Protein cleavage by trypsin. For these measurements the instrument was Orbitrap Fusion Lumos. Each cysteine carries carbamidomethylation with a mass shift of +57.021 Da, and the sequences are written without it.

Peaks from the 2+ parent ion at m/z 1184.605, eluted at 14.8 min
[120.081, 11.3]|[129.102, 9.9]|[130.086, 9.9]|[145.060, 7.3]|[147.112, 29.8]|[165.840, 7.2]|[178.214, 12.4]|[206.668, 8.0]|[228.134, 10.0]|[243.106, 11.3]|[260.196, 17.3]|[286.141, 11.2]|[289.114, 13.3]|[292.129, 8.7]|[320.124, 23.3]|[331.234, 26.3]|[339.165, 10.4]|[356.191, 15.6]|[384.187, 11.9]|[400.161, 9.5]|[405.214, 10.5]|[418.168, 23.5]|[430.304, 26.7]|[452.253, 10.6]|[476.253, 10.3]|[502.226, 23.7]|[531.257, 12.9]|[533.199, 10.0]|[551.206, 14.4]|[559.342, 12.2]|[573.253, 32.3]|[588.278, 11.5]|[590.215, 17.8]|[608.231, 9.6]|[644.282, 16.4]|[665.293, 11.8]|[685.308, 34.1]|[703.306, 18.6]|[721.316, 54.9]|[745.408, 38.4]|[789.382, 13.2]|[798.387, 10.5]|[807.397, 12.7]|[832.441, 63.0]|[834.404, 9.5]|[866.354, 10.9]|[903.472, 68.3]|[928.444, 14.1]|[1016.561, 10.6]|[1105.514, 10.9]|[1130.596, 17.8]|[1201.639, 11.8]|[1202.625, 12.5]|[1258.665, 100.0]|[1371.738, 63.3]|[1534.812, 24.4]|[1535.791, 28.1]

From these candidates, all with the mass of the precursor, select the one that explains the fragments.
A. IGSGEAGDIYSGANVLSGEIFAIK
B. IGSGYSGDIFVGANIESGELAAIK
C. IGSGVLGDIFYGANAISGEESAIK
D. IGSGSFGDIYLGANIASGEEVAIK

Final answer: D, IGSGSFGDIYLGANIASGEEVAIK. b and y ions matched: 3 for A, 4 for B, 3 for C and 16 for D.

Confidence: secure, 99%
Matched peaks: {"y1+": 147.112, "y2+": 260.196, "y3+": 331.234, "y4+": 430.304, "y5+": 559.342, "y7+": 745.408, "y8+": 832.441, "y9+": 903.472, "y10+": 1016.561, "y11+": 1130.596, "y12+": 1201.639, "y13+": 1258.665, "y14+": 1371.738, "y15+": 1534.812, "b8+": 721.316, "b9+": 834.404, "y1-H2O+": 129.102, "y1-NH3+": 130.086, "b5-H2O+": 384.187, "b6-H2O+": 531.257, "b7-H2O+": 588.278, "b8-H2O+": 703.306, "int. GS": 145.060, "int. NI": 228.134, "int. GAN": 243.106, "int. GDI": 286.141, "int. GSGS": 289.114, "int. GSF": 292.129, "int. FGD": 320.124, "int. LGAN": 356.191, "int. YLGA": 405.214, "immonium F": 120.081}